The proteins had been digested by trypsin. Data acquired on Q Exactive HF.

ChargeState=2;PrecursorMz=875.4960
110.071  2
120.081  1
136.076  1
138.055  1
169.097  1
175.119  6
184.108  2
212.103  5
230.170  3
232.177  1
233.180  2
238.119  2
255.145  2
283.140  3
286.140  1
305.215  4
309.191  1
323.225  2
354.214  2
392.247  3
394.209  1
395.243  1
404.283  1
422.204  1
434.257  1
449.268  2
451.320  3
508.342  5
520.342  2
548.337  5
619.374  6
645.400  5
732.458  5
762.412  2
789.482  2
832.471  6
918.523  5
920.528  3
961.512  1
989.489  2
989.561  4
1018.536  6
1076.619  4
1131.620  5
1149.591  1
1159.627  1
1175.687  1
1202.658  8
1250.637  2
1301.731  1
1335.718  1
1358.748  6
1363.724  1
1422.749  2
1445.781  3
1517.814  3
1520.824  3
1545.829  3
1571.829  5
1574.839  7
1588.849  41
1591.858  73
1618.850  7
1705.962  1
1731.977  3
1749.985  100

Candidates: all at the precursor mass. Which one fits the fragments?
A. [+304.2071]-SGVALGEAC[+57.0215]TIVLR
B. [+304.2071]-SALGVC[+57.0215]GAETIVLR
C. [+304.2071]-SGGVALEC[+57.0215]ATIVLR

A = [+304.2071]-SGVALGEAC[+57.0215]TIVLR.

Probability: 0.99
Interpreted peaks: 1749.985 [prec], 1202.658 [y11], 1018.536 [y9], 832.471 [y7], 619.374 [b4], 175.119 [y1], 1358.748 [y13], 918.523 [b7], 732.458 [b5], 548.337 [b3], 1131.620 [y10], 989.561 [b8], 305.215 [cleaved tag], 392.247 [b1], 449.268 [b2], 520.342 [a3], 1250.637 [b10], 789.482 [b6], 1301.731 [y12], 1149.591 [b9], 1363.724 [b11], 961.512 [y8]